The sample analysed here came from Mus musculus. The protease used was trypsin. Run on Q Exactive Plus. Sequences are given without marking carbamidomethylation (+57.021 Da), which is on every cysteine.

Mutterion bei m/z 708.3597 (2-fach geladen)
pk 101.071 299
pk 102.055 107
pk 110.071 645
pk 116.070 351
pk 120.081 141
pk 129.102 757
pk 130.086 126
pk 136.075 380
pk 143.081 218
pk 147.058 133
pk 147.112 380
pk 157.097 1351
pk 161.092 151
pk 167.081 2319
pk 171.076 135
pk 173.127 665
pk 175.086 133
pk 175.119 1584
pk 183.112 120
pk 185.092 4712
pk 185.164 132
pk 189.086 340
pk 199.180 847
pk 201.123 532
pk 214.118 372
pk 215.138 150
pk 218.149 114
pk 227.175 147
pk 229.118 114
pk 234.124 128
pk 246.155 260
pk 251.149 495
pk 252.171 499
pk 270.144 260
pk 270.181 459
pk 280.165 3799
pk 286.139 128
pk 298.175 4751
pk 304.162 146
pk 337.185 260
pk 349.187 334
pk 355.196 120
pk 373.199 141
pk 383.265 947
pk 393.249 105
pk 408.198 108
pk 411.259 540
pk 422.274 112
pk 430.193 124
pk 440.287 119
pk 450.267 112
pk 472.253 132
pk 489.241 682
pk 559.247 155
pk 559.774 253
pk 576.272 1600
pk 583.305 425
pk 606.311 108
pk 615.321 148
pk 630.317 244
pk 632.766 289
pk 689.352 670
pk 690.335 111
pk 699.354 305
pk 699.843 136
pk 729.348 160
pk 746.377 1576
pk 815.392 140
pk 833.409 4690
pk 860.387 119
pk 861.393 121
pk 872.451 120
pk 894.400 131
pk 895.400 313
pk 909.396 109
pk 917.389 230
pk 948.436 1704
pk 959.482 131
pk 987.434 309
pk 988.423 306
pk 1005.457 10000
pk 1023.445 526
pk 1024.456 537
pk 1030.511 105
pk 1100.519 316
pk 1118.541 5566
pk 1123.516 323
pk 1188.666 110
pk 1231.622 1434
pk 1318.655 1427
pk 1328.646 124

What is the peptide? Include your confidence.
PSILGDSGISGQER
Assignment confidence: very strong

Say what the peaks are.
imm Q (101.071) | imm E (102.055) | a2 (157.097) | b2-H2O (167.081) | int. SI-CO (173.127) | y1 (175.119) | int. SI-H2O (183.112) | b2 (185.092) | int. IL-CO (199.180) | int. SI (201.123) | int. IL (227.175) | a3 (270.181) | b3-H2O (280.165) | int. LGD (286.139) | b3 (298.175) | y2 (304.162) | a4 (383.265) | b4-H2O (393.249) | y8-H2O 2+ (408.198) | b4 (411.259) | b5-H2O (450.267) | y4 (489.241) | y5-NH3 (559.247) | y11 2+ (559.774) | y5 (576.272) | b6 (583.305) | y6 (689.352) | p-H2O 2+ (699.354) | p-NH3 2+ (699.843) | y7-NH3 (729.348) | y7 (746.377) | y8-H2O (815.392) | y8 (833.409) | y9 (948.436) | y10-NH3 (988.423) | y10 (1005.457) | y11 (1118.541) | y12 (1231.622) | y13 (1318.655)

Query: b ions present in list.
b2, b3, b4 and b6.

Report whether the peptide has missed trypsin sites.
None present.

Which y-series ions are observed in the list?
y1, y2, y4, y5, y6, y7, y8, y9, y10, y11, y12 and y13.